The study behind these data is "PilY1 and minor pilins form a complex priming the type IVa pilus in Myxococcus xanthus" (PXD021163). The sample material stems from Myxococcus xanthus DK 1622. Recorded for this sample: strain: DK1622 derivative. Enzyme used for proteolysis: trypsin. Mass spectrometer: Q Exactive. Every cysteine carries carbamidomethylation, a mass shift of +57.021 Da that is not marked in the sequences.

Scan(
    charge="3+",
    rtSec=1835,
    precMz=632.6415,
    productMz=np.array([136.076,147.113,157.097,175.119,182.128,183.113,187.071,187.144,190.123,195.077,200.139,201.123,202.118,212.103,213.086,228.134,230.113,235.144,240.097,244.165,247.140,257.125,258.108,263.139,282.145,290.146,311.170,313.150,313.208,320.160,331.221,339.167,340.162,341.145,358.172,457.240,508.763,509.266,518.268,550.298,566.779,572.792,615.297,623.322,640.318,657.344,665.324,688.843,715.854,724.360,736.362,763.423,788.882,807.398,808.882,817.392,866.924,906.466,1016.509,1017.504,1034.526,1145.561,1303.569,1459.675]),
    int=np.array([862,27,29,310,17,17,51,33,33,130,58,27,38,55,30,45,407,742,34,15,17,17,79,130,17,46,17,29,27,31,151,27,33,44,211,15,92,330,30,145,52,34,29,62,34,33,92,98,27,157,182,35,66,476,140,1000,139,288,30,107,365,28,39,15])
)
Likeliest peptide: YVGEAMLDTMKPNDRR
Confidence: 99%
Could also be: none in contention
Chemical formula: C79H130N24O26S2 | Mass error: -0.1 ppm | Bonds covered: 11 of 15 | Source protein: DUF4139 domain-containing protein (MXAN_0657, Q1DEJ8) | Species: Myxococcus xanthus | Neutral mass: 1894.903 Da | Residues the ladder does not order: T9-K11, P12-D14
Matched peaks:
ion	m/z
imm. Y	136.076
internal VG	157.097
y(1)	175.119
internal GE	187.071
internal PN	212.103
a(2)	235.144
internal GEA-H2O	240.097
internal GEA	258.108
b(2)	263.139
y(2)-H2O	313.208
b(3)	320.160
y(2)	331.221
y(8) 2+	509.266
y(9) 2+	566.779
y(10) 2+	623.322
y(5)-NH3	640.318
y(5)	657.344
y(11) 2+	688.843
y(12)-NH3 2+	715.854
y(12) 2+	724.360
y(13) 2+	788.882
y(14)-NH3 2+	808.882
y(14) 2+	817.392
y(15) 2+	866.924